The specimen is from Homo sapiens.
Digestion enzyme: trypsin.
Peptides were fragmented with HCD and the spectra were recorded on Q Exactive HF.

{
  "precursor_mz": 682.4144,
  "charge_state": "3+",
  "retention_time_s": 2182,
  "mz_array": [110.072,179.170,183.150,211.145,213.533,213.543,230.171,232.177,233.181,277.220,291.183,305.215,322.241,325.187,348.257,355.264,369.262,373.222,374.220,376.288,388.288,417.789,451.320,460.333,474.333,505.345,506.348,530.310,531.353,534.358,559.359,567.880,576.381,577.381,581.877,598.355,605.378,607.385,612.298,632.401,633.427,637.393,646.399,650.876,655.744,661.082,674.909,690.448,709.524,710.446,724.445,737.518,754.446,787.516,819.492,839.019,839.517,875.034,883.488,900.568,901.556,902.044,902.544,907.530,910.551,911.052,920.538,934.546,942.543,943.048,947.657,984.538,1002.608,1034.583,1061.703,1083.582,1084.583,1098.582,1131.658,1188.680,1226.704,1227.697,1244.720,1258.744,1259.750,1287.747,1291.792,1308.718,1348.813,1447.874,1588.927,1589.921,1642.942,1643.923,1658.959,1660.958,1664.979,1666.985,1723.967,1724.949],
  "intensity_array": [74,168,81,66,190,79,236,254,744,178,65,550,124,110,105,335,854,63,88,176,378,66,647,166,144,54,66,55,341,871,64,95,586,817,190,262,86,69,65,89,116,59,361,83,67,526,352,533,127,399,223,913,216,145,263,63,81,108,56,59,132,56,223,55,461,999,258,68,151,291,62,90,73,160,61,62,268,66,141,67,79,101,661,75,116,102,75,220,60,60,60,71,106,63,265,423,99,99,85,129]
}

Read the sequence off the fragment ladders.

Precursor (3+) at m/z 682.4144: neutral mass 2044.221 Da.

y-ion ladder, read starting at the C-terminus, from H2O plus a proton (19.018):
y1 451.320: +432.302 = K(+304.21)
y2 598.355: +147.035 = M(+15.99)
y ion 754.446: +156.091 = a mass that would fit R, or G + V
y ion 883.488: +129.042 = E
y ion 984.538: +101.050 = T
y ion 1098.582: +114.044 = N
y ion 1308.718: +210.136 = a mass that would fit L/I + P
Difference between MH+ and the last y ion: 736.51 = K(+304.21) with the terminal +304.21

Starting from a proton (1.007), the b series reads from the N-terminus:
b1 737.518: +736.511 = K(+304.21) with the terminal +304.21
b3 947.657: +210.139 = a mass that would fit L/I + P
b4 1061.703: +114.046 = N
b6 1291.792: +230.089 = a mass that would fit E + T, or M + V
b7 1348.813: +57.021 = G
b8 1447.874: +99.061 = V
Remaining mass between the last b ion and MH+ - H2O: 579.34 = a mass that would fit K(+304.21) + M(+15.99)

The steps fix (+304.21)-K(+304.21)(210.139 Da)NTEGVM(+15.99)K(+304.21), where a mass stands for residues that they leave open.

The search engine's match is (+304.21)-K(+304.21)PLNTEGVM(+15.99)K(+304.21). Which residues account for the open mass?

210.139 = PL (calculated 210.137)
Its calculated mass is 2044.217 Da, and the precursor gives 2044.221.

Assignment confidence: 0.99
Assigned peaks: 305.215 tag ion; 325.187 internal PLN; 369.262 b1++; 417.789 b2++; 451.320 y1; 474.333 b3++; 531.353 b4++; 534.358 y2-CH4SO; 581.877 b5++; 598.355 y2; 612.298 internal PLNTEG; 633.427 y3-CH4SO; 637.393 b6-H2O++; 646.399 b6++; 661.082 precursor-CH4SO+++; 674.909 b7++; 690.448 y4-CH4SO; 709.524 a1; 724.445 b8++; 737.518 b1; 754.446 y4; 819.492 y5-CH4SO; 883.488 y5; 920.538 y6-CH4SO; 947.657 b3; 984.538 y6; 1034.583 y7-CH4SO; 1061.703 b4; 1098.582 y7; 1244.720 y9-CH4SO; 1291.792 b6; 1308.718 y9; 1348.813 b7; 1447.874 b8